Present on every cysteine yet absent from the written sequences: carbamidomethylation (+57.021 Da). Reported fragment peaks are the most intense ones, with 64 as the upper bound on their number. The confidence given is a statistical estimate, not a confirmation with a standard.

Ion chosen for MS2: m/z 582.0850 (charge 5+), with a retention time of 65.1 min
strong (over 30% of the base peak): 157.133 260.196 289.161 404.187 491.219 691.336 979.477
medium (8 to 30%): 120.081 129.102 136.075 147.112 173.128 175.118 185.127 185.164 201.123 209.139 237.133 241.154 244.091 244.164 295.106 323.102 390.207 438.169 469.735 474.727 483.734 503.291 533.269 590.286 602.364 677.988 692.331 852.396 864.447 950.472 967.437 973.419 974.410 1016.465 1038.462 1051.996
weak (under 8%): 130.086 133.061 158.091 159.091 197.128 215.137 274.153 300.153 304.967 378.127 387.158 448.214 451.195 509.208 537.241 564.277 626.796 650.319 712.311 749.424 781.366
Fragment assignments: 175.118 -> y1, 289.161 -> y3, 404.187 -> y4, 491.219 -> y5, 590.286 -> y6, 691.336 -> y7, 237.133 -> b2, 448.214 -> b9^2, 483.734 -> b10^2, 533.269 -> b11^2, 677.988 -> b20^3, 1051.996 -> b21^2, 158.091 -> y1-NH3, 387.158 -> y4-NH3, 692.331 -> b7-NH3, 474.727 -> b10-H2O^2, 209.139 -> a2, 157.133 -> int. AI-CO, 173.128 -> int. TV-CO, 185.127 -> int. AI, 197.128 -> int. IT-H2O, 201.123 -> int. TV, 215.137 -> int. IT, 244.091 -> int. QD, 300.153 -> int. DAI, 438.169 -> int. HGQD
Best candidate: HVDKGTAEGAVDAMLVHGQDAITVSN[Deamidated]GGR
Est. probability: 0.90
Matched intensity: 53%; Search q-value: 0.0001; Protein's organism: Mus musculus; Measured neutral mass: 2905.389 Da; Residues whose order the peaks leave open: H1-V2, D3-G9, D12-D20

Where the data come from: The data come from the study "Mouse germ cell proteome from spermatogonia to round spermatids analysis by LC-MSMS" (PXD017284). Derived from Mus musculus. The sample: material: male germ cells; fraction: fraction 2. Protease: trypsin. The measurements used Q Exactive HF as the mass spectrometer and HCD for fragmentation.